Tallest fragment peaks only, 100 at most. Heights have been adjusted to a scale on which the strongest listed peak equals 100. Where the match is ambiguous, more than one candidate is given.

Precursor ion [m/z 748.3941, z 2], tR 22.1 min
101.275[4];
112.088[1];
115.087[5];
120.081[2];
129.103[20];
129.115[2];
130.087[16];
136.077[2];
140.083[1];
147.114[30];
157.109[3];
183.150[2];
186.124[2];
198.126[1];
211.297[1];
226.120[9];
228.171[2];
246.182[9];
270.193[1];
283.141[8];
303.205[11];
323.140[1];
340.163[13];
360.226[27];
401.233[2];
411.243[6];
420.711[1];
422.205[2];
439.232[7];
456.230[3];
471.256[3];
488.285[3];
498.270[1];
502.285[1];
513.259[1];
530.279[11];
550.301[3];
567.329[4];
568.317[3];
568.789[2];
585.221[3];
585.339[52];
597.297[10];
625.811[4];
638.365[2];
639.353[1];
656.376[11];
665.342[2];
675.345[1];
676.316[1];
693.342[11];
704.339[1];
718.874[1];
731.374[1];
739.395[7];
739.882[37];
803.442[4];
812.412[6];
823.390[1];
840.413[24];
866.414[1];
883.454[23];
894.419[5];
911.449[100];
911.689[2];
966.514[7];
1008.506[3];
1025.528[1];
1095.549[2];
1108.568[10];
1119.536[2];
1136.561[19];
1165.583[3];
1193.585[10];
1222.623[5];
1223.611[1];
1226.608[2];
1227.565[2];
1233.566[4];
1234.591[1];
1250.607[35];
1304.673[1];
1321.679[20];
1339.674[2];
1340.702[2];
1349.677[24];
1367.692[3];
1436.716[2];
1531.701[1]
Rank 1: RIMEYFAPQGGVK
Probability correct: 99%
Competing matches: none
Theoretical neutral mass: 1494.7653 Da | Precursor mass error: +5.6 ppm | Matched intensity: 90% | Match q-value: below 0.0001 | Measured neutral mass: 1494.774 Da
Annotated peaks: immonium R-NH3 112.088; immonium F 120.081; y1-H2O 129.103; a1 129.115; y1-NH3 130.087; immonium Y 136.077; y1 147.114; internal PQ-CO 198.126; internal PQ 226.120; y2-H2O 228.171; y2 246.182; b2 270.193; internal PQG 283.141; y3 303.205; internal PQGG 340.163; y4 360.226; b3 401.233; b6^2 420.711; internal PQGGV 439.232; b7^2 456.230; y5-NH3 471.256; y5 488.285; a4 502.285; b4-NH3 513.259; b4 530.279; y6-NH3 568.317; b9^2 568.789; y6 585.339; b10^2 597.297; b11^2 625.811; y7-NH3 639.353; y7 656.376; b12^2 675.345; b5-NH3 676.316; b5 693.342; parent-H2O^2 739.395; parent-NH3^2 739.882; y8 803.442; a6 812.412; b6-NH3 823.390; b6 840.413; a7 883.454; b7-NH3 894.419; b7 911.449; y9 966.514; b8 1008.506; y10 1095.549; a9 1108.568; b9-NH3 1119.536; b9 1136.561; a10 1165.583; b10 1193.585; y11 1226.608; b11-NH3 1233.566; b11 1250.607; y12-H2O 1321.679; y12 1339.674; b12 1349.677

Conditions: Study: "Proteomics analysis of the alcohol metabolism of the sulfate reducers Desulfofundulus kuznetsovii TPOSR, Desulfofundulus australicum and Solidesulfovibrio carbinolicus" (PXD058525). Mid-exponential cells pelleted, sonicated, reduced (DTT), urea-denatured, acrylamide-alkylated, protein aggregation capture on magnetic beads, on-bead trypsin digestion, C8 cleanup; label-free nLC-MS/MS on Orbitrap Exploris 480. Sample conditions: material: cells; genotype: wild type; treatment: electron donor: ethanol; dose: 20 mM; medium: sulfate basal medium with cobalt and vitamin B12; time: mid-exponential phase. The enzyme used for digestion was trypsin. Acquired on Orbitrap Exploris 480 with HCD.